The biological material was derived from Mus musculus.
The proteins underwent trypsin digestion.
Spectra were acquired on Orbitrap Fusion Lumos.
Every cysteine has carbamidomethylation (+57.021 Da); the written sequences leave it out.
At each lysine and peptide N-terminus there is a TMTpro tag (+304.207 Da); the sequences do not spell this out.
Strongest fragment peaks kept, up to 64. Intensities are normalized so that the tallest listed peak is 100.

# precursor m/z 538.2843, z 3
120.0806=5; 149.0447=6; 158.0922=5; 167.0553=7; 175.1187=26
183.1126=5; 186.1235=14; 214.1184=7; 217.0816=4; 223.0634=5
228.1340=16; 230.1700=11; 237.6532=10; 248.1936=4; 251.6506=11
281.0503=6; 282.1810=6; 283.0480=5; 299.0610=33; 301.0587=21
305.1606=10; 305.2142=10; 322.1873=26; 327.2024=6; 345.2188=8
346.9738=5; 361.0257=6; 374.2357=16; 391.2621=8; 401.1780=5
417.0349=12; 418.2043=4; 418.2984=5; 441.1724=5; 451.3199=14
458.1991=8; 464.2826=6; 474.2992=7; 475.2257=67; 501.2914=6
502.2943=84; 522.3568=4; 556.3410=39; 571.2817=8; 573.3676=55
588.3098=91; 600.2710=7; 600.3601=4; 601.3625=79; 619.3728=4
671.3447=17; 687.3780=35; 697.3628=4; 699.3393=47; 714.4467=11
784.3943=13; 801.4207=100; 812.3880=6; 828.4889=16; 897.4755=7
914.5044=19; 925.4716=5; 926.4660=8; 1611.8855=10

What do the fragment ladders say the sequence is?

Precursor (3+) at m/z 538.2843: neutral mass 1611.831 Da.

y series, read from the C-terminus, starting from water plus a proton (19.018):
y1 175.1187: +156.1009 = R
y3 418.2043: +243.0856 = a gap that could be D + Q, or E + N, or G + W
y4 475.2257: +57.0214 = G
y5 588.3098: +113.0841 = L/I
y6 687.3780: +99.0682 = V
y7 801.4207: +114.0427 = N
y8 914.5044: +113.0837 = L/I
MH+ - last y ion: 698.33 = a gap that this step does not resolve

Here is the b series, read from the N-terminus and starting from a proton (1.007):
b 600.2710: +599.2637 = a gap that this step does not resolve
b 699.3393: +99.0683 = V
b 926.4660: +227.1267 = a gap that could be A + R, or L/I + N, or Q + V

What the steps support is [599.2637]VLNVLG[243.0856]R; they leave the rest open. L is written for L/I.

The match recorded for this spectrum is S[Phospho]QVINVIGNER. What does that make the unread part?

- [TMTpro]-S[Phospho]Q: calculated 599.264, observed 599.2637
- NE: calculated 243.086, observed 243.0856
Calculated mass 1611.831 Da; observed 1611.831 Da.

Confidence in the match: confident
Fragment ions: 158.0922: y1-NH3, 175.1187: y1, 186.1235: int(NV-CO), 214.1184: int(NV), 228.1340: int(QV), 305.2142: intact tag, 327.2024: int(VIN), 401.1780: y3-NH3, 418.2043: y3, 458.1991: y4-NH3, 475.2257: y4, 502.2943: b2-H3PO4, 571.2817: y5-NH3, 588.3098: y5, 600.2710: b2, 601.3625: b3-H3PO4, 671.3447: a3, 687.3780: y6, 699.3393: b3, 714.4467: b4-H3PO4, 784.3943: y7-NH3, 801.4207: y7, 828.4889: b5-H3PO4, 897.4755: y8-NH3, 914.5044: y8, 926.4660: b5